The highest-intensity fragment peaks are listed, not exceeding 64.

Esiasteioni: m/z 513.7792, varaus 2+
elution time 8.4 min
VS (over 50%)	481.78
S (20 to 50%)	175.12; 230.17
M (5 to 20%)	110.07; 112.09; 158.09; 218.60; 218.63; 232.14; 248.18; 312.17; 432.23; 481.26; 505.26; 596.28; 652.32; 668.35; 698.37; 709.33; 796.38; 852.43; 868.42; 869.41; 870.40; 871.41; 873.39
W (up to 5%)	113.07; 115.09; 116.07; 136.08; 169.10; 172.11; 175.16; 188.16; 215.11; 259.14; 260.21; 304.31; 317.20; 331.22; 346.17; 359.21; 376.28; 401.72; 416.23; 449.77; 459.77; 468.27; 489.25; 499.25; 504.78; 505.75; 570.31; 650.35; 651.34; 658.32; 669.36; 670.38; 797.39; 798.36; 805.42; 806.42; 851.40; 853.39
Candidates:
- (tmt)-EGPGQPGR, very high, 98%
Modified residues: a TMT 6/10/11-plex tag on the N-terminus | Elemental formula: C40[13C]4H72N13[15N]O14 | Theoretical neutral mass: 1025.5457 Da | Backbone bonds with an ion: 6 of 7 | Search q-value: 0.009 | Protein match: PHD and RING finger domain-containing protein 1 (Phrf1, Q63625) | Protein's organism: Rattus norvegicus | Neutral mass: 1025.544 Da
Assigned peaks:
ion	m/z
y1	175.12
cleaved tag	230.17
y1-NH3	158.09
b5	698.37
y3-NH3	312.17
y7	668.35
imm(R-NH3)	112.09
precursor-NH3²⁺	505.26
y2	232.14
b1	359.21
a5	670.38
y2-NH3	215.11
precursor-H2O²⁺	504.78
b2	416.23
a1	331.22
b4	570.31

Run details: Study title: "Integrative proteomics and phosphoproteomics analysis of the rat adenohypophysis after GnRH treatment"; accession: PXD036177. Source organism: Rattus norvegicus. The protein sample was treated with trypsin for digestion. Acquisition: HCD on Q Exactive HF.